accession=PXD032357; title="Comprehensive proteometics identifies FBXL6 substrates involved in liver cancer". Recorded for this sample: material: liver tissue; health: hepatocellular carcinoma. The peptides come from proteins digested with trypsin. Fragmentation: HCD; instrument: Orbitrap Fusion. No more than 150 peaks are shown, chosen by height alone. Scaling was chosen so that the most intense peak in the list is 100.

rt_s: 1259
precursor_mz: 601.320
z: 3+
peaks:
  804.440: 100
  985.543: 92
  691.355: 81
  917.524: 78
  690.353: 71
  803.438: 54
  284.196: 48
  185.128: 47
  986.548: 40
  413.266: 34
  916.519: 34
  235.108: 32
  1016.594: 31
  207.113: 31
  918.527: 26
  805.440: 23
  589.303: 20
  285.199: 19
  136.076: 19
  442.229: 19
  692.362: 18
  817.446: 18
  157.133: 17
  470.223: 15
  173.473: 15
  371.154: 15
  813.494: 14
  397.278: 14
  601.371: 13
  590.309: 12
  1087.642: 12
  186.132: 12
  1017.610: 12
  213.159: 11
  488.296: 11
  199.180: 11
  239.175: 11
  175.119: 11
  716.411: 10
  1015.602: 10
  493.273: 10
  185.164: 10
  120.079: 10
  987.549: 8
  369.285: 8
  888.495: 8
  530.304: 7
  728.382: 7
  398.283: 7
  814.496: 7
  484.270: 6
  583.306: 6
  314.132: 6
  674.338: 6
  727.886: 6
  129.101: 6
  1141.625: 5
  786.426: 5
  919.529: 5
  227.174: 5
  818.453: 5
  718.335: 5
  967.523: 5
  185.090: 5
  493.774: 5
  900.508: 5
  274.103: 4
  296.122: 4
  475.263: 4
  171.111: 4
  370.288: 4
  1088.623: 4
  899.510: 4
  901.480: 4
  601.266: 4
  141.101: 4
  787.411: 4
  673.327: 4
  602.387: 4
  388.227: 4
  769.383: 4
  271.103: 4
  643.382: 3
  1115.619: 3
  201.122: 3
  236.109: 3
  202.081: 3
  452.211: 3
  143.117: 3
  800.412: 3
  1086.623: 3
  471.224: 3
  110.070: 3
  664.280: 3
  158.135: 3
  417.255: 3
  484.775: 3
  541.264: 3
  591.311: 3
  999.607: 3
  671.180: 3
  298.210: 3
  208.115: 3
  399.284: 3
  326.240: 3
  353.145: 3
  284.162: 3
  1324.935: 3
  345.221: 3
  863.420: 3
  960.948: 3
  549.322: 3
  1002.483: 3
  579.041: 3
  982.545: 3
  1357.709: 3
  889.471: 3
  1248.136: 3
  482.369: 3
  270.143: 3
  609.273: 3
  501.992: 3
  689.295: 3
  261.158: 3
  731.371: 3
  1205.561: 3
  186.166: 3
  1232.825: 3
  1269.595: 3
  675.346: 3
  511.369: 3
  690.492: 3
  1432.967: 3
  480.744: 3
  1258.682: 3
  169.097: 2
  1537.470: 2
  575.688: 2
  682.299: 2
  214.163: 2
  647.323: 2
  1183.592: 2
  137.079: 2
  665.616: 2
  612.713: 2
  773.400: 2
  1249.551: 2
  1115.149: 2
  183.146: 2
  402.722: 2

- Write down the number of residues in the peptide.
  The peptide has 16 residues.

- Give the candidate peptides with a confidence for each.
  AYLPSEGVPATDIAK(+114.04)R
Posterior probability: 99%
Competing matches: none close

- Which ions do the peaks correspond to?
  m/z 136.08: imm Y
m/z 137.08: imm Y 13C
m/z 175.12: y1
m/z 207.11: a2
m/z 208.12: a2 13C
m/z 235.11: b2
m/z 236.11: b2 13C
m/z 270.14: internal PAT
m/z 274.10: internal SEG
m/z 371.15: internal PSEG
m/z 417.26: y2
m/z 470.22: internal PSEGV
m/z 471.22: internal PSEGV 13C
m/z 484.27: y8-H2O(2+)
m/z 484.78: y8-H2O(2+) 13C
m/z 488.30: y3
m/z 493.27: y8(2+)
m/z 493.77: y8(2+) 13C
m/z 716.41: y5
m/z 718.34: b7
m/z 727.89: y13(2+)
m/z 728.38: y13(2+) 13C
m/z 800.41: y6-NH3
m/z 817.45: y6
m/z 818.45: y6 13C
m/z 888.50: y7
m/z 901.48: precursor(2+)
m/z 967.52: y8-H2O
m/z 985.54: y8
m/z 986.55: y8 13C
m/z 987.55: y8 13C2
m/z 1141.63: y10
m/z 1357.71: y12
Probable co-eluting peptide: LAVLITNSNVR/2 at m/z 600.36, with b2 185.13, b3 284.20, b4 397.28, y4 475.26, y5 589.30, y6 690.35, y7 803.44, y8 916.52, y10 1086.62